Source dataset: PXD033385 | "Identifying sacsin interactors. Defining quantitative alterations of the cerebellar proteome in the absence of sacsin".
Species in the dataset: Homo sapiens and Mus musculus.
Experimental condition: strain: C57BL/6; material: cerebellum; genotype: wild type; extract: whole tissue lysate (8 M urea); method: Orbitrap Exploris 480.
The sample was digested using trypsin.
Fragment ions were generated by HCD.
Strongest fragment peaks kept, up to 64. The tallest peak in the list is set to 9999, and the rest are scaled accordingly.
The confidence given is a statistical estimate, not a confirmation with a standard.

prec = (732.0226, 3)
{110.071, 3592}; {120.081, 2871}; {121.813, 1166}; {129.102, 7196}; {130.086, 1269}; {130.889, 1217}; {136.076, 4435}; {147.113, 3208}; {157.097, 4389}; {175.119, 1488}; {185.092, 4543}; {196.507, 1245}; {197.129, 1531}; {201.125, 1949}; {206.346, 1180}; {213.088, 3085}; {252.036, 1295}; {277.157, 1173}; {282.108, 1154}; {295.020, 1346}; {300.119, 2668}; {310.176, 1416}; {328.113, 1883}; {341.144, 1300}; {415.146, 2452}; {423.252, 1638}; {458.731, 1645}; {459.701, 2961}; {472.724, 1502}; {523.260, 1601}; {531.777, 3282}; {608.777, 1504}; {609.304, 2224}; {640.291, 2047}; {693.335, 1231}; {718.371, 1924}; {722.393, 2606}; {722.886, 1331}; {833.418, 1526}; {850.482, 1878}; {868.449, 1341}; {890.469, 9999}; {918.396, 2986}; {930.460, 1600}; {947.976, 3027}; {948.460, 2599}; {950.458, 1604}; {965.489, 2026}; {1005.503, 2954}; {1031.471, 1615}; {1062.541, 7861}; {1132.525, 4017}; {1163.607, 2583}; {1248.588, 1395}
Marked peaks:
y1-H2O	129.102
y1-NH3	130.086
immonium Y	136.076
y1	147.113
a2	157.097
b2	185.092
internal PD	213.088
internal YI	277.157
b3-H2O	282.108
b3	300.119
y2	310.176
internal PDD	328.113
internal PDQ	341.144
b4	415.146
b8²⁺	459.701
y9-NH3²⁺	523.260
y9²⁺	531.777
internal PDQLAD	640.291
y14-NH3²⁺	833.418
y15²⁺	890.469
b8	918.396
y16²⁺	947.976
y8-NH3	948.460
y8	965.489
y17²⁺	1005.503
b9	1031.471
y9	1062.541
b10	1132.525
y10	1163.607
Proposed peptide: SPDDPSRYITPDQLADLYK
Estimated probability: 99%
Share of listed intensity explained: 68%
Source protein: Alpha-enolase (Eno1, P17182)
Position in protein: 263-281
Organism: Mus musculus
Neutral mass: 2193.046 Da
Stretches of unproven order: S1-P2, P5-Y8, D12-L17